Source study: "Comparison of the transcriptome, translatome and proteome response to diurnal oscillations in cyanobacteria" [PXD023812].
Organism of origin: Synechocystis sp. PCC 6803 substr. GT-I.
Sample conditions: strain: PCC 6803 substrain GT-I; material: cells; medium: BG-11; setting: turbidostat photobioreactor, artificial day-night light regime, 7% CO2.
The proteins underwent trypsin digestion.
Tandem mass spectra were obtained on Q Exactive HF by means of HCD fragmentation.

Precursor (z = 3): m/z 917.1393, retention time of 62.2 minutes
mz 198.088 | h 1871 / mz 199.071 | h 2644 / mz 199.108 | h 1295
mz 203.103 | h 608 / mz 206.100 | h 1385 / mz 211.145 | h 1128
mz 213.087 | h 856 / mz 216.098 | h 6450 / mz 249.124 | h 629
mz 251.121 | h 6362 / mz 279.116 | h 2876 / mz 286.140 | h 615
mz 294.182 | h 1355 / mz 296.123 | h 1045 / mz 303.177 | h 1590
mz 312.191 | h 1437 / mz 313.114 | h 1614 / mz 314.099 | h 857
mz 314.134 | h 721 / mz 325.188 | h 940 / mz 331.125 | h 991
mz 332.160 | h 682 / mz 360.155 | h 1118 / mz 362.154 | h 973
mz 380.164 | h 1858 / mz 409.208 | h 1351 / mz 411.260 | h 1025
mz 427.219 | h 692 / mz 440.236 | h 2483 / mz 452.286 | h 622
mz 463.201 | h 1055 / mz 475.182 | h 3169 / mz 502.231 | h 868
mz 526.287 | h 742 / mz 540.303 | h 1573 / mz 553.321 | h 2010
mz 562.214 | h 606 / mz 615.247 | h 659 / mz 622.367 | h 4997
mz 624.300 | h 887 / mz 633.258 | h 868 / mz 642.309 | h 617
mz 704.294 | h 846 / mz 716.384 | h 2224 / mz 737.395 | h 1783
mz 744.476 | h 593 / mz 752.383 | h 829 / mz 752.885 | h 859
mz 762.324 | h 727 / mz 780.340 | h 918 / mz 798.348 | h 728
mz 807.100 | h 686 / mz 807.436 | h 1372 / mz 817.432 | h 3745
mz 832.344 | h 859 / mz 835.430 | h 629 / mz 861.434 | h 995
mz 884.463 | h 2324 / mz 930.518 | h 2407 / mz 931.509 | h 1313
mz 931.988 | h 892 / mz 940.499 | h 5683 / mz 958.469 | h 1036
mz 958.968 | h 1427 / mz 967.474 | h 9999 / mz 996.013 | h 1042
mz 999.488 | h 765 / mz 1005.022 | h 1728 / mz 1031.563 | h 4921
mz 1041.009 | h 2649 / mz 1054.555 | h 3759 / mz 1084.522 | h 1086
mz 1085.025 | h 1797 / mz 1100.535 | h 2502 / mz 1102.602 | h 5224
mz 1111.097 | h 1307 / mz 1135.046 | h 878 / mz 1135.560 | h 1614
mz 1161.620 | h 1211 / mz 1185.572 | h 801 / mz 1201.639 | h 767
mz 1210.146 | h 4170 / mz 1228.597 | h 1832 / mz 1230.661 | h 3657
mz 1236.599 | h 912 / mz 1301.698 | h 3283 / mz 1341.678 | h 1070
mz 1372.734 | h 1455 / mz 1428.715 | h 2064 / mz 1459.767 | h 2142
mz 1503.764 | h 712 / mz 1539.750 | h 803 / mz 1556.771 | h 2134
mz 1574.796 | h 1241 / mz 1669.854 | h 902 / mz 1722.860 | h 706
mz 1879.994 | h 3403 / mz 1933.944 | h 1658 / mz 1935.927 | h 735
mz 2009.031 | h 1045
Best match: NTDPTIVEPLIQSLQTDFN[+0.9840]GYVRK (confident, 99%)
Modified residues: deamidation on N19 | Theoretical neutral mass: 2748.3970 Da | Backbone bonds with an ion: 18 of 23 | Protein: Slr1098 protein (slr1098, P72742) | Position in protein: 93-116 | Taxon: Synechocystis sp.
Fragment ions: 622.367 is y5, 737.395 is y6, 884.463 is y7, 999.488 is y8, 1100.535 is y9, 1228.597 is y10, 1341.678 is y11, 1428.715 is y12, 1556.771 is y13, 1669.854 is y14, 835.430 is y14(2+), 1879.994 is y16, 940.499 is y16(2+), 2009.031 is y17, 1005.022 is y17(2+), 1054.555 is y18(2+), 1111.097 is y19(2+), 1161.620 is y20(2+), 1210.146 is y21(2+), 807.100 is y21(3+), 216.098 is b2, 331.125 is b3, 642.309 is b6, 967.474 is b9, 303.177 is y5-17(2+), 1539.750 is y13-17, 931.988 is y16-17(2+), 996.013 is y17-18(2+), 1201.639 is y21-17(2+), 198.088 is b2-18, 199.071 is b2-17, 313.114 is b3-18, 314.099 is b3-17, 624.300 is b6-18, 199.108 is PT internal, 211.145 is PL internal, 213.087 is DP internal, 294.182 is PTI-18 internal, 296.123 is TDP-18 internal, 312.191 is PTI internal, 314.134 is TDP internal, 411.260 is PTIV internal, 427.219 is DPTI internal, 452.286 is PLIQ internal, 540.303 is PTIVE internal, 807.436 is y21(3+) M+1